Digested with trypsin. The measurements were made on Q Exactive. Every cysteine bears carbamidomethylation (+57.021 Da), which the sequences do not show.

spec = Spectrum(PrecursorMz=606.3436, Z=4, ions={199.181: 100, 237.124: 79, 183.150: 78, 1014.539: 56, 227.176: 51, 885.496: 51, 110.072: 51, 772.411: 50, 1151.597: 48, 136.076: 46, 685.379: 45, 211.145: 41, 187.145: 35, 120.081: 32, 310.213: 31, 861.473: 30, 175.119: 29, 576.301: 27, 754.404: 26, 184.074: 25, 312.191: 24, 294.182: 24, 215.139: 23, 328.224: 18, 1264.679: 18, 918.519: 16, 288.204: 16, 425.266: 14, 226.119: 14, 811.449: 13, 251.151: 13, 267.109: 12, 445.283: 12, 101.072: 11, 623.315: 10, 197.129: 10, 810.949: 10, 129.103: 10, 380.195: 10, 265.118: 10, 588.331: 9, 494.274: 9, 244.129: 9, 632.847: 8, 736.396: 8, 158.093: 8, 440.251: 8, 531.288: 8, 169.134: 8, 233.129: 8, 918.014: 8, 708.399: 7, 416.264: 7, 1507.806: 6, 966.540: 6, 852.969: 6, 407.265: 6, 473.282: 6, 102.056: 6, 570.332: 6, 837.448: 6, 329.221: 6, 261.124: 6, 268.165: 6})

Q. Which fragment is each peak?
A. 175.119 is y1 | 288.204 is y2 | 425.266 is y3 | 685.379 is y5 | 772.411 is y6 | 885.496 is y7 | 1014.539 is y8 | 1151.597 is y9 | 576.301 is y9++ | 1264.679 is y10 | 632.847 is y10++ | 1507.806 is y13 | 754.404 is y13++ | 810.949 is y14++ | 861.473 is y15++ | 966.540 is y17++ | 227.176 is b2 | 328.224 is b3 | 918.014 is b17++ | 158.093 is y1-NH3 | 310.213 is b3-H2O | 570.332 is b5-H2O | 199.181 is a2 | 183.150 is internal PL-CO | 187.145 is internal LT-CO | 197.129 is internal LT-H2O | 211.145 is internal PL | 215.139 is internal LT | 226.119 is internal GSV-H2O | 233.129 is internal YP-CO | 237.124 is internal TY-CO | 244.129 is internal GSV | 251.151 is internal LH | 261.124 is internal YP | 265.118 is internal TY | 267.109 is internal HE | 294.182 is internal PLT-H2O | 312.191 is internal PLT | 380.195 is internal LHE | 102.056 is imm(E) | 110.072 is imm(H) | 136.076 is imm(Y) | 811.449 is y14++ M+1 | 918.519 is b17++ M+1

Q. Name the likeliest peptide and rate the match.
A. LLTYPLTIGSVLHELSPYHIR
Match probability: 0.99
Runners-up: -

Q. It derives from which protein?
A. mRNA processing protein (NCU00395, Q7RYR5), residues 263 to 283.